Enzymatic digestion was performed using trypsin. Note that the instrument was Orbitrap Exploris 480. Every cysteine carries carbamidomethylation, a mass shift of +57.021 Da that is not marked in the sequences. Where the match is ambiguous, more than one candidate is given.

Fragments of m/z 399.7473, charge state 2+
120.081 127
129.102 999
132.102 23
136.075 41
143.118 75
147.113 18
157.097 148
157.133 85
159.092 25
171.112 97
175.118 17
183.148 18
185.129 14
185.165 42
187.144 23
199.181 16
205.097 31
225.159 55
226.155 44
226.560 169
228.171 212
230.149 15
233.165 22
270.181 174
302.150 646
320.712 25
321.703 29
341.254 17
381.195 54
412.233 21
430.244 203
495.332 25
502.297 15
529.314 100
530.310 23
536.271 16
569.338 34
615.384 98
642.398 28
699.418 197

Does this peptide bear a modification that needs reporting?
No reportable modification.

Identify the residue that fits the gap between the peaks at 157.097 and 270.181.
Measured gap 113.084 versus residue mass 113.084: a match to leucine or isoleucine (L/I).

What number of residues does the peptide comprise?
7 residues.

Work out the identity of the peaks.
129.102: a2; 143.118: internal GL-CO; 157.097: b2; 159.092: W immonium; 171.112: internal GL; 205.097: y1; 226.155: internal KP; 228.171: internal VK; 270.181: b3; 302.150: y2; 321.703: y5 2+; 341.254: internal LVK; 412.233: y3-H2O; 430.244: y3; 529.314: y4; 642.398: y5; 699.418: y6

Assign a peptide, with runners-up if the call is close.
{"VGLVKPW": "99%"}

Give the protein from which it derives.
Pyruvate synthase subunit PorA (porA, A0ABX5QS07), residues 290 to 296.

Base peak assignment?
The ion at m/z 129.102 is a2, corresponding to the first 2 residues (VG), charge 1+, minus CO.

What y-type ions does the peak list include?
y1, y2, y3, y4, y5 and y6.

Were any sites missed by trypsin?
Missed sites: 0.